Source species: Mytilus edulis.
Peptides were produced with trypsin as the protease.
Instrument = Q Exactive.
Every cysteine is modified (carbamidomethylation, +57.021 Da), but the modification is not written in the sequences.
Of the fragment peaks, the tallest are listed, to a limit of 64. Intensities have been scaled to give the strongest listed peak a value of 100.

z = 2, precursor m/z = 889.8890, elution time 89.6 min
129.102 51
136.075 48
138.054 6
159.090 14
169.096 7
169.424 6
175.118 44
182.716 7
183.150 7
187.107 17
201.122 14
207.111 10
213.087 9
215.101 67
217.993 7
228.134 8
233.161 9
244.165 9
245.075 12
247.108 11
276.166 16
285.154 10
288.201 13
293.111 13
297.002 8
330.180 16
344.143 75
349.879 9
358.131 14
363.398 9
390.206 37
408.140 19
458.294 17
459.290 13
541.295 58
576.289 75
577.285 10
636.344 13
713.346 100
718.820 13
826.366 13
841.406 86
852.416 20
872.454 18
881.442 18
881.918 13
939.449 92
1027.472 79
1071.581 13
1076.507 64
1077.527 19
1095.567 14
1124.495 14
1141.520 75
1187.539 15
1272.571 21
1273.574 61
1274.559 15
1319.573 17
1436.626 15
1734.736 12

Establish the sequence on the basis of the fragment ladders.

Given a precursor m/z of 889.8890 and a charge of 2+, the neutral mass equals 1777.763 Da.

y ions read from the C-terminal end; the starting point is water plus a proton (19.018):
y1 175.118: +156.100 = R
y2 276.166: +101.048 = T
y3 390.206: +114.040 = N
y4 576.289: +186.083 = W
y5 713.346: +137.057 = H
y6 841.406: +128.060 = Q
y7 1027.472: +186.066 = W
y8 1141.520: +114.048 = N
y9 1272.571: +131.051 = M
Difference between MH+ and the last y ion: 506.20 = an unresolved gap

Reading the b ions from the N-terminus, with a proton (1.007) as the start:
b2 215.101: +214.094 = tentatively D + V, order unknown
b3 344.143: +129.042 = E

Between the cleavages of b 344.143 and y 1272.571, by the precursor mass: 163.06 = Y

Result: {214.094}EYMNWQHWNTR, incomplete where a mass is shown.

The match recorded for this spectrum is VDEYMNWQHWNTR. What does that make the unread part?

VD weighs 214.095, for the gap of 214.094.
Whole peptide: calculated 1777.763 Da, measured 1777.763.

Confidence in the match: 0.99
Peaks accounted for: 175.118 is y1+, 276.166 is y2+, 390.206 is y3+, 576.289 is y4+, 713.346 is y5+, 841.406 is y6+, 1027.472 is y7+, 1141.520 is y8+, 1272.571 is y9+, 215.101 is b2+, 344.143 is b3+, 1124.495 is y8-NH3+, 187.107 is a2+, 245.075 is DE internal, 293.111 is EY internal, 408.140 is DEY internal, 136.075 is immonium Y, 159.090 is immonium W